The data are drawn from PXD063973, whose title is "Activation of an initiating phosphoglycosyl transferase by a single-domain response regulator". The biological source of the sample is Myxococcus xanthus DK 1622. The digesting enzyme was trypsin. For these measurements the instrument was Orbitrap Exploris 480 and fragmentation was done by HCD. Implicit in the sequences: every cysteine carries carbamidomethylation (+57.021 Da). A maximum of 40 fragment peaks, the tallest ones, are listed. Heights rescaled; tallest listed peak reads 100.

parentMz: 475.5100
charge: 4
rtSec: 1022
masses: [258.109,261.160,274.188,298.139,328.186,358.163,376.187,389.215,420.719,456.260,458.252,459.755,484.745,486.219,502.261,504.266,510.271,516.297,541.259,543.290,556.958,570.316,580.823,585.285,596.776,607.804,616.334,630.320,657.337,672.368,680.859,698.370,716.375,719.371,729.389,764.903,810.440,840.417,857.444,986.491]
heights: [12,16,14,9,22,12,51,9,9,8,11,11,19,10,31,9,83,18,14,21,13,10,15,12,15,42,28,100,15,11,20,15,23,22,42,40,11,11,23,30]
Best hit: VLGTPAEAELAKTEEGRK (90%)
PTMs: none; Monoisotopic mass: 1898.0109 Da; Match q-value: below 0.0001; Source protein: Methionine synthase (metH, Q1DAW7); Species: Myxococcus xanthus; Measured neutral mass: 1898.011 Da; Residues whose order the peaks leave open: V1-T4, A11-K12, T13-K18
Fragment ions:
m/z 298.139: internal-PAE
m/z 459.755: y(8)(2+)
m/z 510.271: y(14)(3+)
m/z 516.297: y(9)(2+)
m/z 580.823: y(10)(2+)
m/z 616.334: y(11)(2+)
m/z 680.859: y(12)(2+)
m/z 716.375: y(13)(2+)
m/z 719.371: y(6)
m/z 764.903: y(14)(2+)
Another precursor seems to contribute: LVDIEQVSSTHAK (3+), giving b(3) 328.186, y(4) 456.260, y(5) 543.290, b(5) 570.316, y(6) 630.320, b(6) 698.370, y(7) 729.389, y(8) 857.444, y(9) 986.491